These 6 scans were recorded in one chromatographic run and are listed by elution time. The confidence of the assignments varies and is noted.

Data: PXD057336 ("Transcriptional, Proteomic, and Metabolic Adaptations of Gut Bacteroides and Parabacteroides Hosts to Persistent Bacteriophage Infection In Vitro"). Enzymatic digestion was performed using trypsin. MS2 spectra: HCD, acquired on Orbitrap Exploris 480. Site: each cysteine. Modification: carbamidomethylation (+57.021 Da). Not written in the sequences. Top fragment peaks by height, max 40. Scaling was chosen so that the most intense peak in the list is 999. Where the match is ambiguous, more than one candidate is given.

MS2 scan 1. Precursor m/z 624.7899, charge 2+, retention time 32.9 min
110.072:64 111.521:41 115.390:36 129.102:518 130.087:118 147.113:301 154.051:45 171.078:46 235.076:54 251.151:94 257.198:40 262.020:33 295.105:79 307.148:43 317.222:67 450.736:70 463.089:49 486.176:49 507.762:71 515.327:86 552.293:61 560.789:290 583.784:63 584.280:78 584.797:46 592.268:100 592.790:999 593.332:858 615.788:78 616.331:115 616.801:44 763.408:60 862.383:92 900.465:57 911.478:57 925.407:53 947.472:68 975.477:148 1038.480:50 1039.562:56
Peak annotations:
  110.072 immonium H
  129.102 y1-H2O
  130.087 y1-NH3
  147.113 y1
  171.078 b2-CH4SO
  235.076 b2
  317.222 y3
  450.736 y8++
  486.176 b4
  507.762 y9++
  515.327 y5
  615.788 parent-H2O++
  763.408 y7
  900.465 y8
  1038.480 b10-CH4SO
Best candidate: SM[+15.9949]NHM[+15.9949]TPTGIK (0.99)
Calculated monoisotopic mass: 1247.5638 Da; Explained intensity: 32%

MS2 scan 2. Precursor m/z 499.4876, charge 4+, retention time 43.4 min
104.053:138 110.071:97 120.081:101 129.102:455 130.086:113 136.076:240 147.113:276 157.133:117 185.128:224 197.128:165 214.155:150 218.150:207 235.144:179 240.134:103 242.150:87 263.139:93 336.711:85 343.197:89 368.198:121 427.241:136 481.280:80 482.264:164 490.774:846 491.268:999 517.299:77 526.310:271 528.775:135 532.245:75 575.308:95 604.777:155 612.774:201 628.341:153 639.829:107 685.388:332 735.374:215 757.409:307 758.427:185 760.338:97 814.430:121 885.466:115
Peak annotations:
  104.053 immonium M
  110.071 immonium H
  427.241 b4
  526.310 b5
  532.245 y6
  604.777 y12++
  760.338 y8
Best candidate: NRGVVM[+15.9949]NPVDHPMGGGEGR (0.80); or NRGVVMNPVDHPM[+15.9949]GGGEGR (0.10)
Too few site-determining ions to place the modification firmly.
Probably co-isolated: IAEPAAEVAK (2+, m/z 499.78): y1 147.113, b2 185.128, y2 218.150, b5 482.264, y5 517.299, y7 685.388, y8 814.430, y9 885.466

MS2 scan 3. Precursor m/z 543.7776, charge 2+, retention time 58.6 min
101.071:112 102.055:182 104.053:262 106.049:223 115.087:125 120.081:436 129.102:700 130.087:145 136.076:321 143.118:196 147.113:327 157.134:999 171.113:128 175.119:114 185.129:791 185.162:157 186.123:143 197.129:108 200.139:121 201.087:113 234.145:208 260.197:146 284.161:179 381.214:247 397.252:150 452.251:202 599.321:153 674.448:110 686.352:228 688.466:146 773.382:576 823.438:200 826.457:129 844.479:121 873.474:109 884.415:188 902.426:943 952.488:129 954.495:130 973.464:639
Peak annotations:
  102.055 immonium E
  120.081 immonium F
  129.102 y1-H2O
  130.087 y1-NH3
  147.113 y1
  157.134 a2
  185.129 b2
  201.087 int AE
  234.145 y2
  381.214 y3
  452.251 y4
  599.321 y5
  686.352 y6
  773.382 y7
  884.415 y8-H2O
  902.426 y8
  973.464 y9
Best candidate: LAESSFAFSK (0.99)
Calculated monoisotopic mass: 1085.5393 Da; Explained intensity: 67%

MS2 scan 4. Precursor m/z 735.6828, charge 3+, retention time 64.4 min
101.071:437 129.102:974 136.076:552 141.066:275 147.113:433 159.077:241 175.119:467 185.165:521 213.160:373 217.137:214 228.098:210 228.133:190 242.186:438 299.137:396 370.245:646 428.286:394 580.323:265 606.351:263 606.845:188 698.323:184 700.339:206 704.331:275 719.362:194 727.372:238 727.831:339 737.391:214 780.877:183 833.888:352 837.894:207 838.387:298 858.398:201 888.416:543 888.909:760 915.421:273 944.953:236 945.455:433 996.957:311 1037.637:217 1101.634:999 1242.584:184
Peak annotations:
  101.071 immonium Q
  141.066 b2-H2O
  159.077 b2
  175.119 y1
  228.098 b3-H2O
  299.137 b4-H2O
  704.331 y5
  837.894 y13++
  888.416 y14++
  888.909 y14++ isotope
  944.953 y15++
  945.455 y15++ isotope
Best candidate: GTSALTDEENNQIKDEVWR (0.90)
Calculated monoisotopic mass: 2204.0346 Da; Explained intensity: 31%

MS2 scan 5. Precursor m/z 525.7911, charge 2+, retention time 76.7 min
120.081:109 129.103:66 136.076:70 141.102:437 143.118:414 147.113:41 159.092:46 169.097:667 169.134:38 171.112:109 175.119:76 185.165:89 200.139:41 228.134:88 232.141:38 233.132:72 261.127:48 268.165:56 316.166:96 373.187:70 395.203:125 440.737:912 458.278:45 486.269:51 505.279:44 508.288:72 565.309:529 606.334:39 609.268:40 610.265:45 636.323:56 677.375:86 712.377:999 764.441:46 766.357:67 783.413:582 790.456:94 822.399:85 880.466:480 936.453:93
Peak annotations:
  120.081 immonium F
  136.076 immonium Y
  141.102 int PA-CO
  143.118 a2
  169.097 int PA
  171.112 b2
  175.119 y1
  232.141 y2
  268.165 b3
  316.166 int PAF
  373.187 int PAFG
  395.203 y3
  440.737 y8++
  458.278 a5
  486.269 b5
  508.288 y4
  565.309 y5
  712.377 y6
  783.413 y7
  880.466 y8
Best candidate: GLPAFGIYGR (0.99)
Calculated monoisotopic mass: 1049.5658 Da; Explained intensity: 83%

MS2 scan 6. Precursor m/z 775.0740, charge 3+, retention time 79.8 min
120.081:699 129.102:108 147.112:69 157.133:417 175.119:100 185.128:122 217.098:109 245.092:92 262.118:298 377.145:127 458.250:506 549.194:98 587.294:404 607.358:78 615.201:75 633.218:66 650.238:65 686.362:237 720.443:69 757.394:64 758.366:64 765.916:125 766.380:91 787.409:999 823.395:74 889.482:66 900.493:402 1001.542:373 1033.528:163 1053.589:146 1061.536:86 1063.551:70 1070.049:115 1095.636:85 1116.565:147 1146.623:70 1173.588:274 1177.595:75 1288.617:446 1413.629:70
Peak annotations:
  120.081 immonium F
  129.102 y1-H2O
  147.112 y1
  157.133 a2
  185.128 b2
  607.358 y5
  720.443 y6
  823.395 b8
  1033.528 b10
  1061.536 y19-NH3++
  1063.551 y9
  1070.049 y19++
  1146.623 b11
  1177.595 y10
Best candidate: AIDDALHSPLLNNNDIFNAKK (0.90)
Calculated monoisotopic mass: 2322.1968 Da; Explained intensity: 29%
Probably co-isolated: FNDGDTITVEPWR (2+, m/z 775.37): y1 175.119, b2 262.118, b3 377.145, y3 458.250, b5 549.194, y4 587.294, b6 650.238, y5 686.362, y6 787.409, y7 900.493, y8 1001.542, y9 1116.565, y10 1173.588, y11 1288.617